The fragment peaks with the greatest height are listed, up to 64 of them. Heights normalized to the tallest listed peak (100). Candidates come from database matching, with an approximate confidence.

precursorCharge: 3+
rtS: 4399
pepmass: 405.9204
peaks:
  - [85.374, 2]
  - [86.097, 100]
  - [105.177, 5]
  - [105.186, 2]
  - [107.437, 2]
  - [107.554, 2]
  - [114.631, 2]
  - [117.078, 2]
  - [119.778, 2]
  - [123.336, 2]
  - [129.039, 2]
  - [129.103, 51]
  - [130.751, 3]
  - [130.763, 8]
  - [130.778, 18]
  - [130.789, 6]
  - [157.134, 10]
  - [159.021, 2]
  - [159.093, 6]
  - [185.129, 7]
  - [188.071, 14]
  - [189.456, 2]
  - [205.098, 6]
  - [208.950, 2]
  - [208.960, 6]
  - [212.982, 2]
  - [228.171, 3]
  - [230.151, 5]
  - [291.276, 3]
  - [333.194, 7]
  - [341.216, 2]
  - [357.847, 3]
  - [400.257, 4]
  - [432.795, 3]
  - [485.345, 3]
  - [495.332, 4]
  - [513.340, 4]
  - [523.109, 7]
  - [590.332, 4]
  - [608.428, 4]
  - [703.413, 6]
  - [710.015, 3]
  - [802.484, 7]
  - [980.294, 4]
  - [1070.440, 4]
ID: IATKVLGTVKW
Est. probability: 50%
Not ruled out: LATKVLGTVKW, 50%
Precursor neutral mass: 1214.739 Da
Fragment matches for the leading candidate:
| m/z | ion |
|---|---|
| 205.098 | y1 |
| 333.194 | y2 |
| 590.332 | y5 |
| 703.413 | y6 |
| 802.484 | y7 |
| 185.129 | b2 |
| 513.340 | b5 |
| 495.332 | b5-H2O |
| 157.134 | a2 |
| 485.345 | a5 |
| 228.171 | internal KV |
| 230.151 | internal TK |
| 400.257 | internal ATKV |
| 86.097 | immonium L/I |
| 159.093 | immonium W |

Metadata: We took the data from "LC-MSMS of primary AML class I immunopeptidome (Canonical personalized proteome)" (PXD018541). Sample: Homo sapiens. Experimental condition: material: leukemic blasts; clinical group: acute myeloid leukemia; extract: MHC class I peptides. The experiment did not involve protease digestion of the sample. The instrument in this experiment was Q Exactive HF.